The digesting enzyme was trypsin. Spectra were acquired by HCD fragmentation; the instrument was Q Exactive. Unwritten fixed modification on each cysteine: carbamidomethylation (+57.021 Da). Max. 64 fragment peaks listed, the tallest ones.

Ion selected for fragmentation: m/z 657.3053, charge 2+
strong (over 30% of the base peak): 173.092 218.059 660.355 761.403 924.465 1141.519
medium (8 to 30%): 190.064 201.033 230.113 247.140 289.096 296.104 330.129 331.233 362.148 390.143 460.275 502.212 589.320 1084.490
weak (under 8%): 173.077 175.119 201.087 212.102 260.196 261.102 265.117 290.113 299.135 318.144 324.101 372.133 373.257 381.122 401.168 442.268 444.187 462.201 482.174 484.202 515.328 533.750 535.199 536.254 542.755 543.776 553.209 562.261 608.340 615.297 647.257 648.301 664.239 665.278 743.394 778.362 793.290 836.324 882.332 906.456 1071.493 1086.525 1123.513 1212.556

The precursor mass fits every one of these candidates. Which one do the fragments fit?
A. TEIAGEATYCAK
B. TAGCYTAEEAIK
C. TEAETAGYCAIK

Selected: B, TAGCYTAEEAIK. Ion matches (b and y): 1 for A, 15 for B and 3 for C.

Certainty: 0.99
Annotated peaks: b2+ at 173.092; GC-CO internal at 190.064; AE internal at 201.087; b3-H2O+ at 212.102; GC internal at 218.059; b3+ at 230.113; y2+ at 260.196; YT internal at 265.117; AGC internal at 289.096; CY-CO internal at 296.104; CY internal at 324.101; AEE internal at 330.129; y3+ at 331.233; a4+ at 362.148; b4-H2O+ at 372.133; GCY internal at 381.122; b4+ at 390.143; AEEA internal at 401.168; y4-H2O+ at 442.268; y4+ at 460.275; y9-H2O++ at 533.750; b5-H2O+ at 535.199; y9++ at 542.755; b5+ at 553.209; y10-H2O++ at 562.261; y5+ at 589.320; p-H2O++ at 648.301; y6+ at 660.355; y7-H2O+ at 743.394; y7+ at 761.403; b8-H2O+ at 836.324; y8-H2O+ at 906.456; y8+ at 924.465; y9+ at 1084.490; y10-H2O+ at 1123.513; y10+ at 1141.519; y11+ at 1212.556